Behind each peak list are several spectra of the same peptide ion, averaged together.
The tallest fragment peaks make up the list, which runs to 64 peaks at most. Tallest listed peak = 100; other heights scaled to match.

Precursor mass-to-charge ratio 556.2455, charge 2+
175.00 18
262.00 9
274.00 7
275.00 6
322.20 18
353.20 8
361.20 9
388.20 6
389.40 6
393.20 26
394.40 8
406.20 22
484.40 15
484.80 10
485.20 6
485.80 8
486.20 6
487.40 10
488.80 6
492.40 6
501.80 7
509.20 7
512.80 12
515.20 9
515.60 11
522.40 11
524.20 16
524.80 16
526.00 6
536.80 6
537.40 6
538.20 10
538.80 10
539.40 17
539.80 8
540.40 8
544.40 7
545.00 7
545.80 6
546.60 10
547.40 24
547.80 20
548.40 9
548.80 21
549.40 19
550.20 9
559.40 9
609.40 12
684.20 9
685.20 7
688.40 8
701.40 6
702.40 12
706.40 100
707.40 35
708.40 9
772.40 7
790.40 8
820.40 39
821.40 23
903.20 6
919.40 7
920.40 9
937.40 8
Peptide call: SGM[Oxidation]NPSEAFR 99%
Modifications: oxidation on M3
Chemical formula: C45H70N14O17S
Calculated mass: 1110.4764 Da
Backbone bonds with an ion: 9 of 9
Peak labels:
175.00 18 y1
262.00 9 ?
274.00 7 ?
275.00 6 ?
322.20 18 y2
353.20 8 ?
361.20 9 ?
388.20 6 b4-H2O
389.40 6 ?
393.20 26 y3
394.40 8 y3 13C
406.20 22 b4
484.40 15 y8^2+
484.80 10 ?
485.20 6 ?
485.80 8 ?
486.20 6 b5-NH3
487.40 10 ?
488.80 6 ?
492.40 6 ?
501.80 7 ?
509.20 7 ?
512.80 12 y9^2+
515.20 9 ?
515.60 11 ?
522.40 11 y4
524.20 16 ?
524.80 16 ?
526.00 6 ?
536.80 6 ?
537.40 6 ?
538.20 10 ?
538.80 10 ?
539.40 17 ?
539.80 8 ?
540.40 8 ?
544.40 7 ?
545.00 7 ?
545.80 6 ?
546.60 10 ?
547.40 24 prec-H2O^2+
547.80 20 ?
548.40 9 ?
548.80 21 ?
549.40 19 ?
550.20 9 ?
559.40 9 ?
609.40 12 y5
684.20 9 ?
685.20 7 ?
688.40 8 y6-H2O
701.40 6 b7-H2O
702.40 12 ?
706.40 100 y6
707.40 35 y6 13C
708.40 9 ?
772.40 7 b8-H2O
790.40 8 b8
820.40 39 y7
821.40 23 y7 13C
903.20 6 ?
919.40 7 b9-H2O
920.40 9 b9-NH3
937.40 8 b9

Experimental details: Organism: Danio rerio. Method used for fragmentation: CID. Fragment masses are of low resolution, good to about 0.5 m/z.